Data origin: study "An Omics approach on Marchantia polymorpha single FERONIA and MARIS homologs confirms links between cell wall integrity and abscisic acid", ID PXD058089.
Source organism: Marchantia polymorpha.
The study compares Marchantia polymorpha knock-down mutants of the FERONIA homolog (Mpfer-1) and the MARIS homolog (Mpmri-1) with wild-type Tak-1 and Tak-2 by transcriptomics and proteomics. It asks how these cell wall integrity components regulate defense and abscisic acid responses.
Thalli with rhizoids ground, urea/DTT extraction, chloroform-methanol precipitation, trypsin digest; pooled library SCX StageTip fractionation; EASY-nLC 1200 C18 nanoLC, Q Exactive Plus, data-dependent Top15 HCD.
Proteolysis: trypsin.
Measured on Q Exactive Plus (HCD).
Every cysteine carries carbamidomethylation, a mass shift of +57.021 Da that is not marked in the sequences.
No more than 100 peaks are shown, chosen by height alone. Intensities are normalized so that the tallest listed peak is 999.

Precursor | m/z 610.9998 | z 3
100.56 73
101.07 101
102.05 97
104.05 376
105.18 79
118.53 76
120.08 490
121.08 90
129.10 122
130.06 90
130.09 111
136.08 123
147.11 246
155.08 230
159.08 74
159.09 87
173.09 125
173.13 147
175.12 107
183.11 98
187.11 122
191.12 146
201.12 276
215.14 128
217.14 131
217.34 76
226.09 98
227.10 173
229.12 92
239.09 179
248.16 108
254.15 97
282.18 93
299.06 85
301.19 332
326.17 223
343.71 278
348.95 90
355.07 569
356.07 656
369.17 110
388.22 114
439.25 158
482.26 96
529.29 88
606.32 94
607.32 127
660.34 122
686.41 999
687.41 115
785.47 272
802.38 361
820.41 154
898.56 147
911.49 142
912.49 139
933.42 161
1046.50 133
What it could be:
1. WAM[Oxidation]LGVAGMLVPEVLTK (likely)
2. WAMLGVAGM[Oxidation]LVPEVLTK (unlikely)
Too few site-determining ions to place the modification firmly.
Protein: Chlorophyll a-b binding protein, chloroplastic (AXG93_1440s1100, A0A176W1W6)
Location: 99-115
Taxon: Marchantia polymorpha
Neutral mass: 1829.978 Da
Fragment matches (first sequence): 147.11: y1+ | 248.16: y2+ | 686.41: y6+ | 343.71: y6++ | 785.47: y7+ | 898.56: y8+ | 802.38: b8+ | 933.42: b9+ | 129.10: y1-H2O+ | 130.09: y1-NH3+ | 326.17: int. VPE | 439.25: int. LVPE | 102.05: immonium E | 104.05: immonium M | 159.09: immonium W | 687.41: y6+ M+1